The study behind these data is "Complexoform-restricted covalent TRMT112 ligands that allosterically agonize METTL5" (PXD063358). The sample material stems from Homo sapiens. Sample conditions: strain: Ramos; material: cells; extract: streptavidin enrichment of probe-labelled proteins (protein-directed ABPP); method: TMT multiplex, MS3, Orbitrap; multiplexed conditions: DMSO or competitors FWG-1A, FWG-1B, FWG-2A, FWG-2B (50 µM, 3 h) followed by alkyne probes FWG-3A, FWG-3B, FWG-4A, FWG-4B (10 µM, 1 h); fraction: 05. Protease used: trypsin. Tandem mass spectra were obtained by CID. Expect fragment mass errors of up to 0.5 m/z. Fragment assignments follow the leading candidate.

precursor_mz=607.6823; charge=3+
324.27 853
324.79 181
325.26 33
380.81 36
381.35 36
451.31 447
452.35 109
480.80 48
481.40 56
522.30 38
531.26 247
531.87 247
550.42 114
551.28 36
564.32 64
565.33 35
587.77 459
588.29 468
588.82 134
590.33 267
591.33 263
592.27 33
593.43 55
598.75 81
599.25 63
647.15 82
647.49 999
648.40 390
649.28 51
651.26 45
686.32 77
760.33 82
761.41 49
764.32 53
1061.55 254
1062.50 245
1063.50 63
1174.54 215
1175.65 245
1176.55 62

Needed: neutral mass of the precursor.
Result 1820.025 Da; calc: (m/z − 1.00728) × 3.

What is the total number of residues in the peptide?
13 residues long.

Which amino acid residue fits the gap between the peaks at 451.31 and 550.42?
The step is 99.11; valine (V) has residue mass 99.07 and matches it.

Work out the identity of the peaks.
451.31 -> y1 +K[TMTpro], 550.42 -> y2 +V, 647.49 -> y3 +P, 480.80 -> y6^2 +EAL, 324.27 -> y3^2 or b5^2, 531.26 -> y7^2 or b9^2, 587.77 -> y8^2 or b10^2, 760.33 -> b6 or y4, 1061.55 -> y7 or b9, 1174.54 -> b10 or y8, 452.35 -> y1 isotope, 551.28 -> y2 isotope, 648.40 -> y3 isotope

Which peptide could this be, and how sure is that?
IEQEFLTEALPVK[TMTpro] [very strong, 99%]

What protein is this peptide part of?
Ribonucleoside-diphosphate reductase subunit M2 (RRM2, P31350), residues 299 to 311.